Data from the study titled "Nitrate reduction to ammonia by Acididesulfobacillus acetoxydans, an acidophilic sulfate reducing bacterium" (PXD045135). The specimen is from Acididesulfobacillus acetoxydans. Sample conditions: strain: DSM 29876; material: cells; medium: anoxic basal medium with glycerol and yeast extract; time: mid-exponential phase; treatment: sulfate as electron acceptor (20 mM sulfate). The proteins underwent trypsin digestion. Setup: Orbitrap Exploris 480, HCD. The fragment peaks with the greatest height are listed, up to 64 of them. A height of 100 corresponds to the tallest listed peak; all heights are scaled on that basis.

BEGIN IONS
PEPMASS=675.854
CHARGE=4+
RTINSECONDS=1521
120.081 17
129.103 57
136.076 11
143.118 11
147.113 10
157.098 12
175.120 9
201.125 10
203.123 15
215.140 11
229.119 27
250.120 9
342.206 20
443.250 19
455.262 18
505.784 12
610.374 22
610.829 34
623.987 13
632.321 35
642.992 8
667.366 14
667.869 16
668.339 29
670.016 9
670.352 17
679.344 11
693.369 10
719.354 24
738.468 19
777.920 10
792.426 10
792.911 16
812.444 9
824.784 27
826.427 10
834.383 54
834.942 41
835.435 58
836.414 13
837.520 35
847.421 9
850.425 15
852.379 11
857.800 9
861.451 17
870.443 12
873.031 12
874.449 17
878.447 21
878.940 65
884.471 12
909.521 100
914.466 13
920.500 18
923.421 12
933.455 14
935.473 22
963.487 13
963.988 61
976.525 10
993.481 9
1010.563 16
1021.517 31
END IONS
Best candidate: SNETVNRIKGLVGEGNVVDSPSAMAR (confidence 0.90)
Matched intensity: 17%
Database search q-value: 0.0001
Protein: CO dehydrogenase flavoprotein-like, FAD-binding, subdomain 2 (DEACI_0106, A0A8S0VVH4)
Organism: Acididesulfobacillus acetoxydans
Annotated peaks:
175.12  y1
632.32  y6
719.35  y7
777.92  b15++
826.43  b16-NH3++
834.38  y8
834.94  b16++
884.47  b17++
914.47  b8
933.46  y9